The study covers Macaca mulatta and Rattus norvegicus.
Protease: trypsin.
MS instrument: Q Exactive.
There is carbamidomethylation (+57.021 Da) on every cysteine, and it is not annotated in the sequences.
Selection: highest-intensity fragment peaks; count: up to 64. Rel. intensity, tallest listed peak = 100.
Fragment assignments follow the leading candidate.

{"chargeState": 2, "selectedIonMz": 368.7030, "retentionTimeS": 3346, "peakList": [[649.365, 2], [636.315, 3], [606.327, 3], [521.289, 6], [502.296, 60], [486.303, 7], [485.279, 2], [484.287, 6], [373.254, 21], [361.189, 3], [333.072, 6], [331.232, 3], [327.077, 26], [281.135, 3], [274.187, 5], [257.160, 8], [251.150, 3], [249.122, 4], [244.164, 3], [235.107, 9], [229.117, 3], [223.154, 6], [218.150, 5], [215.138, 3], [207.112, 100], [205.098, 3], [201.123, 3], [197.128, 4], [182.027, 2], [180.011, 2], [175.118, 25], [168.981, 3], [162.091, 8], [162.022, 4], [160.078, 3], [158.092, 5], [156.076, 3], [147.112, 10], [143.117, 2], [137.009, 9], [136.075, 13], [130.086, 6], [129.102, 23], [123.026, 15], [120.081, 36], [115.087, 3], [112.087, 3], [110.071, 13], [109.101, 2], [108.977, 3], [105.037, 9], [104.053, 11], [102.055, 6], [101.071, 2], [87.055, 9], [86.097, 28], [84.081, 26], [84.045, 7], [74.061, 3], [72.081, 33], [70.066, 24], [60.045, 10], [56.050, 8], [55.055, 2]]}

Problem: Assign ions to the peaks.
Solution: 147.112 y1, 331.232 y3, 502.296 y5, 649.365 y6, 235.107 b2, 129.102 y1-H2O, 130.086 y1-NH3, 60.045 a1, 207.112 a2, 84.081 imm(K-NH3), 86.097 imm(L/I), 87.055 imm(N), 120.081 imm(F)

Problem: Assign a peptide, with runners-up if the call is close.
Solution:
1. SFNGAIK (fairly high)

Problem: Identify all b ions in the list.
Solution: b2.